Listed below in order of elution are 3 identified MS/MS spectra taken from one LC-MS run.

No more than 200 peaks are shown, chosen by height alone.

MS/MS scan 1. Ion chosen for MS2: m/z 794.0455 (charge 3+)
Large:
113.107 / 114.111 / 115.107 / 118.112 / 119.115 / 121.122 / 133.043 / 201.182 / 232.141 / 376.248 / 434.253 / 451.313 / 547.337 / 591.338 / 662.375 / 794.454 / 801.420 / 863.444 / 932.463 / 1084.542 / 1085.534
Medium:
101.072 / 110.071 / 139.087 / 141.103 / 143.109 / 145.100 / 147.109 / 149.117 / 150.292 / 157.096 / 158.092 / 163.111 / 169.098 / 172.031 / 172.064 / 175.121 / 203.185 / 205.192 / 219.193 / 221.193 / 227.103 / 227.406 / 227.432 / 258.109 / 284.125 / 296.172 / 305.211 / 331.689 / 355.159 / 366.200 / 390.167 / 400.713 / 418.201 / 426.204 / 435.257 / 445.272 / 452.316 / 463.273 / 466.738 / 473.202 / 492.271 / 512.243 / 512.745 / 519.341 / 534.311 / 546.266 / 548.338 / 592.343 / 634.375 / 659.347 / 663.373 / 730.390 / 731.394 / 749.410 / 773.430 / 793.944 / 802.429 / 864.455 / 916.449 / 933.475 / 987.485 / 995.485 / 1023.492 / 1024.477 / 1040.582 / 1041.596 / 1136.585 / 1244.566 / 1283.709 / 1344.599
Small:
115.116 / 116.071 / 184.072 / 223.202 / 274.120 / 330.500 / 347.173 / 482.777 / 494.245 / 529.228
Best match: [iTRAQ8plex]-ASAGASNC[Carbamidomethyl]LC[Carbamidomethyl]PADAALQADGR
Probability correct: 0.99
Mods: an iTRAQ 8-plex tag on the N-terminus, carbamidomethylation on C8 and carbamidomethylation on C10 | Calculated monoisotopic mass: 2379.1214 Da
Annotation:
175.121: y1 +R
232.141: y2 +G
347.173: y3 +D
418.201: y4 +A
546.266: y5 +Q
659.347: y6 +L
730.390: y7 +A
801.420: y8 +A
916.449: y9 +D
987.485: y10 +A
494.245: y10++
1084.542: y11 +P
1244.566: y12 +C[Carbamidomethyl]
376.248: b1 +[iTRAQ8plex]-A
463.273: b2 +S
534.311: b3 +A
591.338: b4 +G
662.375: b5 +A
749.410: b6 +S
863.444: b7 +N
1023.492: b8 +C[Carbamidomethyl]
1136.585: b9 +L
158.092: y1-NH3
529.228: y5-NH3
445.272: b2-H2O
995.485: a8
258.109: int. ADA
284.125: int. PAD
355.159: int. PADA
101.072: immonium Q
133.043: immonium C(cam)
305.211: intact tag
113.107: reporter ion
114.111: reporter ion
115.107: reporter ion
115.116: reporter ion
118.112: reporter ion
119.115: reporter ion
121.122: reporter ion
592.343: b4 13C
663.373: b5 13C
731.394: y7 13C
802.429: y8 13C
864.455: b7 13C

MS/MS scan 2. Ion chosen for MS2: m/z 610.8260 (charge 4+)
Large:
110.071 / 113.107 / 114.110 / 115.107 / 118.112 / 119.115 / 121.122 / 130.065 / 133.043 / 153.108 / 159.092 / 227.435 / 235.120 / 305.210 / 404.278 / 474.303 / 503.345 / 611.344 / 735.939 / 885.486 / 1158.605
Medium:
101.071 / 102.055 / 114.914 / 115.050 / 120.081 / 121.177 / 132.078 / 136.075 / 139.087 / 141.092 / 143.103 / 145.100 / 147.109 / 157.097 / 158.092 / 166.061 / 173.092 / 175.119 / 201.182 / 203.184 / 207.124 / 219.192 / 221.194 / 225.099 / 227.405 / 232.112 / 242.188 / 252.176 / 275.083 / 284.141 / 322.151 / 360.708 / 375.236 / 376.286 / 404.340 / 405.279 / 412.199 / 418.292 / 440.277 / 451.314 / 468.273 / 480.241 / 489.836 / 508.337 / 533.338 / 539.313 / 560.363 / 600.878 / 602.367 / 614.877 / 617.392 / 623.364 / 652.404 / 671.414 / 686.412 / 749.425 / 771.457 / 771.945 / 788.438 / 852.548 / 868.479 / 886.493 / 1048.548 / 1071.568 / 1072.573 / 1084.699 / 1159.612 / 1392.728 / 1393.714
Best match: [iTRAQ8plex]-VVGGC[Carbamidomethyl]VATPHSWPWQVSLR
Probability correct: 0.99
Mods: an iTRAQ 8-plex tag on the N-terminus and carbamidomethylation on C5 | Calculated monoisotopic mass: 2439.2788 Da
Annotation:
175.119: y1 +R
375.236: y3 +SL
474.303: y4 +V
602.367: y5 +Q
788.438: y6 +W
885.486: y7 +P
1071.568: y8 +W
1158.605: y9 +S
1392.728: y11 +PH
404.278: b1 +[iTRAQ8plex]-V
503.345: b2 +V
560.363: b3 +G
617.392: b4 +G
158.092: y1-NH3
868.479: y7-NH3
376.286: a1
322.151: int. PHS
412.199: int. PWQ
101.071: immonium Q
110.071: immonium H
133.043: immonium C(cam)
159.092: immonium W
305.210: intact tag
113.107: reporter ion
114.110: reporter ion
115.107: reporter ion
118.112: reporter ion
119.115: reporter ion
121.122: reporter ion
405.279: b1 13C
886.493: y7 13C
1072.573: y8 13C
1159.612: y9 13C

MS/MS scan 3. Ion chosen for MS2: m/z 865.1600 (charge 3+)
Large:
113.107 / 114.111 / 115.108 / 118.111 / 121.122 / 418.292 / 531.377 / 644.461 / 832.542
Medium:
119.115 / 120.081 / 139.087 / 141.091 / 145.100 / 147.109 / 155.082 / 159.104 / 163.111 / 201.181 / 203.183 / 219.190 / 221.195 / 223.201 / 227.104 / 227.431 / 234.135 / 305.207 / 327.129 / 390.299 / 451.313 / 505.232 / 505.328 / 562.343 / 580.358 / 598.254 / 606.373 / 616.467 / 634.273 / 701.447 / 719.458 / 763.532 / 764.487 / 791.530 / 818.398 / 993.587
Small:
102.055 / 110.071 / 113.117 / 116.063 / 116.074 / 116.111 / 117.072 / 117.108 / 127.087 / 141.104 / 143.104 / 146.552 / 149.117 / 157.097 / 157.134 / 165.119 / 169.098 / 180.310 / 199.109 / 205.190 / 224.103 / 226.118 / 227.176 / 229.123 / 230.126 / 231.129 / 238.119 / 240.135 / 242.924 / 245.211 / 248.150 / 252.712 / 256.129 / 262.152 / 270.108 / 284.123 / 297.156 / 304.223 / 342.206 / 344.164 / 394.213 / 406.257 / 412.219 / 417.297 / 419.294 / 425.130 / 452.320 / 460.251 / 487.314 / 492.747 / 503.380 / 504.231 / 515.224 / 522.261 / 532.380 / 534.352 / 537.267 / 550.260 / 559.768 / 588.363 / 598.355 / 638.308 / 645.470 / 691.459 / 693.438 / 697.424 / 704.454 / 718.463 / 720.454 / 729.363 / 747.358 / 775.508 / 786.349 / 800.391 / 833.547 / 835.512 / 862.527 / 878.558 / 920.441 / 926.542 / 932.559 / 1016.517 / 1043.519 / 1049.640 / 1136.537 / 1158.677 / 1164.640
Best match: [iTRAQ8plex]-TVTLIPGDGIGPEISAAVM[Oxidation]K[iTRAQ8plex]
Probability correct: 0.99
Mods: an iTRAQ 8-plex tag on the N-terminus, oxidation on M19 and an iTRAQ 8-plex tag on K20 | Calculated monoisotopic mass: 2592.4658 Da
Annotation:
451.313: y1 +K[iTRAQ8plex]
598.355: y2 +M[Oxidation]
697.424: y3 +V
926.542: y6 +SAA
406.257: b1 +[iTRAQ8plex]-T
505.328: b2 +V
606.373: b3 +T
719.458: b4 +L
832.542: b5 +I
1158.677: b9
534.352: y2-CH4SO
704.454: y4-CH4SO
862.527: y6-CH4SO
487.314: b2-H2O
588.363: b3-H2O
701.447: b4-H2O
691.459: a4
102.055: immonium E
113.107: reporter ion
113.117: reporter ion
114.111: reporter ion
115.108: reporter ion
116.111: reporter ion
117.108: reporter ion
118.111: reporter ion
119.115: reporter ion
121.122: reporter ion
452.320: y1 13C
720.454: b4 13C
833.547: b5 13C

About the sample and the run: The sample comes from Capra hircus. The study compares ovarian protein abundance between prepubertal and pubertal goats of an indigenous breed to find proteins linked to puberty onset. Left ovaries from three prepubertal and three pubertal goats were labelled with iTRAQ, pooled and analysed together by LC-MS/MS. The sample: strain: Anhui white goat; material: ovary; itraq mix: prepubertal and pubertal ovaries. Proteins were digested with trypsin. The experiment used Q Exactive HF as its mass spectrometer.